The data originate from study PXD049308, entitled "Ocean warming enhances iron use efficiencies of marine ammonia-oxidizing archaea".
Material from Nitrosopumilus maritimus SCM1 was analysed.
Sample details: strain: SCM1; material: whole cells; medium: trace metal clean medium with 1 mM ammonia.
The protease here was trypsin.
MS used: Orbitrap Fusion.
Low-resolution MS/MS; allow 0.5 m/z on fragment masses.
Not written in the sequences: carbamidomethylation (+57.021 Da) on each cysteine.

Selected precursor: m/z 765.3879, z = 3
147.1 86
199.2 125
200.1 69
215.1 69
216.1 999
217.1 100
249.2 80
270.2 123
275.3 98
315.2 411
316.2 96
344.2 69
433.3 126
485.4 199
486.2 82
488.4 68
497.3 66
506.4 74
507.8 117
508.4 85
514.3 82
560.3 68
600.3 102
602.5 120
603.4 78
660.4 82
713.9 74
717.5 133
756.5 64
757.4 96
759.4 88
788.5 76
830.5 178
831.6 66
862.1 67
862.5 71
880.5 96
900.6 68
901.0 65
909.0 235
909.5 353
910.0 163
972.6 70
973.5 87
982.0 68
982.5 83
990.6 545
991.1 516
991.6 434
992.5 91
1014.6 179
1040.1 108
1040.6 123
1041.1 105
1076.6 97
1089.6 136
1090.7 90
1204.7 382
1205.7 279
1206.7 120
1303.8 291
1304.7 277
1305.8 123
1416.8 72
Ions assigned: 147.1 [y1 +K]; 275.3 [y2 +K]; 488.4 [y4 +NV]; 602.5 [y5 +N]; 717.5 [y6 +D]; 830.5 [y7 +L]; 990.6 [y8 +C]; 1089.6 [y9 +V]; 1204.7 [y10 +D]; 1303.8 [y11 +V]; 1416.8 [y12 +L]; 880.5 [y15²⁺ +TQN]; 909.0 [y16²⁺ +G]; 1040.1 [y18²⁺ +VY]; 216.1 [b2 +TN]; 315.2 [b3 +V]; 972.6 [y8-H2O]; 199.2 [b2-NH3]; 973.5 [b9-H2O or y8-NH3]; 759.4 [precursor-H2O³⁺]; 831.6 [y7+i]
Candidate peptides:
1. TNVYGTQNLVDVCLDNNVKK (confident, 99%)
Elemental formula: C97H160N28O34S
Monoisotopic mass: 2293.1372 Da
Intensity explained: 45%
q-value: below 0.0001
Taxon: Nitrosopumilus maritimus
Measured neutral mass: 2293.142 Da